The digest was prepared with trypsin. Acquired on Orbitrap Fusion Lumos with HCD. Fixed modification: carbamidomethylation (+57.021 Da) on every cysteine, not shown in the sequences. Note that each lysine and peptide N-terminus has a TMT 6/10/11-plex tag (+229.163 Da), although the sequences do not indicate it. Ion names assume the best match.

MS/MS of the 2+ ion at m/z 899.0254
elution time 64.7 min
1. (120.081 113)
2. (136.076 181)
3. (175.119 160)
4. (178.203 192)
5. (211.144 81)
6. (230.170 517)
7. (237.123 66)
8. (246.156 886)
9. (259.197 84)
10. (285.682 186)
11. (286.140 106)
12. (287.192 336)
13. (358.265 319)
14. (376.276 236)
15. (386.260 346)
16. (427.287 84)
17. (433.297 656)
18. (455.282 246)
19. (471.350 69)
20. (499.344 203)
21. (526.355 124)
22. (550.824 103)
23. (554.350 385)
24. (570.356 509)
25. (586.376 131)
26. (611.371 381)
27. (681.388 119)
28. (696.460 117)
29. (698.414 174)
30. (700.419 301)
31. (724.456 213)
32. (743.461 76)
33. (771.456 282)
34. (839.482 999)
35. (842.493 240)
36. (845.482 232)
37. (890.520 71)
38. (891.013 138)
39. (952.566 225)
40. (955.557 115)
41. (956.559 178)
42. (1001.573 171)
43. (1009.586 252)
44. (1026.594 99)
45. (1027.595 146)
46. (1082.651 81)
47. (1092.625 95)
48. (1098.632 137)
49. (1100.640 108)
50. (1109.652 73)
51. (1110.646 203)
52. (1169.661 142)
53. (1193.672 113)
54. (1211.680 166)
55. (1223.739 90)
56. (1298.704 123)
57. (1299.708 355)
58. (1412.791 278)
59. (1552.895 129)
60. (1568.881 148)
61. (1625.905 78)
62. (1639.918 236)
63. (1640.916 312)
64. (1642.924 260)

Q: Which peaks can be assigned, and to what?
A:
m/z 175.119: y1
m/z 230.170: cleaved tag
m/z 246.156: y2
m/z 259.197: a1
m/z 287.192: b1
m/z 358.265: a2
m/z 386.260: b2
m/z 471.350: a3
m/z 499.344: b3
m/z 586.376: b4
m/z 700.419: b5
m/z 743.461: a6
m/z 771.456: b6
m/z 842.493: b7
m/z 955.557: y9
m/z 1026.594: y10
m/z 1092.625: b10-NH3
m/z 1109.652: b10
m/z 1193.672: y12-H2O
m/z 1211.680: y12
m/z 1298.704: y13

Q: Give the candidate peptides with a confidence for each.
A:
1. GVLSNAAGPLLLTDAR: 99%

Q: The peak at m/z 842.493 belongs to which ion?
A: The signal at m/z 842.493 is annotated b7: the first 7 residues (GVLSNAA), charge 1+.